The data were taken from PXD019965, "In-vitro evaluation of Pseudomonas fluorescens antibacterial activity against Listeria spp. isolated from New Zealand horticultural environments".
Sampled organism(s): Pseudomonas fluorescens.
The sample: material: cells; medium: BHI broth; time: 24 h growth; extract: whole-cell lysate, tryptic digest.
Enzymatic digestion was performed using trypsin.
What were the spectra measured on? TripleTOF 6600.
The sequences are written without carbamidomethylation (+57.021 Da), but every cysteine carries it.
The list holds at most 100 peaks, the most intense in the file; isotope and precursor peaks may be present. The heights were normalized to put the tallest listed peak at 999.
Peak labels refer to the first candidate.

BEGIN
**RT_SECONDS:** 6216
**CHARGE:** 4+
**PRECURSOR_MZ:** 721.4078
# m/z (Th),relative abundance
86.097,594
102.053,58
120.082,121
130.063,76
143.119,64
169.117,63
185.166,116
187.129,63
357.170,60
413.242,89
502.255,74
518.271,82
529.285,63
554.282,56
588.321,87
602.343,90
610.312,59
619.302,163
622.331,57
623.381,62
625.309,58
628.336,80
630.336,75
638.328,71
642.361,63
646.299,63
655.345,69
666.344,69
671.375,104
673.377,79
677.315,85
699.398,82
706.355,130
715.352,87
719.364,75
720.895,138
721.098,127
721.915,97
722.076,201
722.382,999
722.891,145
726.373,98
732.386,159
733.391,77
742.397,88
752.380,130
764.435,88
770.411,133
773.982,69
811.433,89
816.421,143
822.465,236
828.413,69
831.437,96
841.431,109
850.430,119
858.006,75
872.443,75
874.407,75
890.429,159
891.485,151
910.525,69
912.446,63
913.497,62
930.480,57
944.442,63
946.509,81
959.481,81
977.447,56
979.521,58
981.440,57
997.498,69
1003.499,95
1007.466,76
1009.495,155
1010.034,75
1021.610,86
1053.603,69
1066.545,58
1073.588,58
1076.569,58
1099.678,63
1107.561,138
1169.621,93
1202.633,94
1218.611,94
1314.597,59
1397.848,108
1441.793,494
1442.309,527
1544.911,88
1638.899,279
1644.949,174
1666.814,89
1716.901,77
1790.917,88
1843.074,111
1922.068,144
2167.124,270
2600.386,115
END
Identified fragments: 86.10 immonium L/I, 120.08 immonium F, 185.17 a2, 752.38 b8-H2O, 764.44 y14-NH3++, 770.41 b8, 841.43 b9, 858.01 y16++, 1021.61 y19++, 1099.68 y10, 1397.85 y13, 1544.91 y14, 1843.07 y17
Match: VLATADQAAAQQAVFGIQNALKLVKGEK
Estimated confidence: good
Close rivals: none
Modifications: none
Monoisotopic mass: 2881.6025 Da
Mass error: -0.2 ppm
Explained intensity: 15%
Bonds covered: 7 of 27
Observed mass: 2881.602 Da
Residues the ladder does not order: V1-A8, A10-Q11, A13-V14, G16-Q18, N19-K28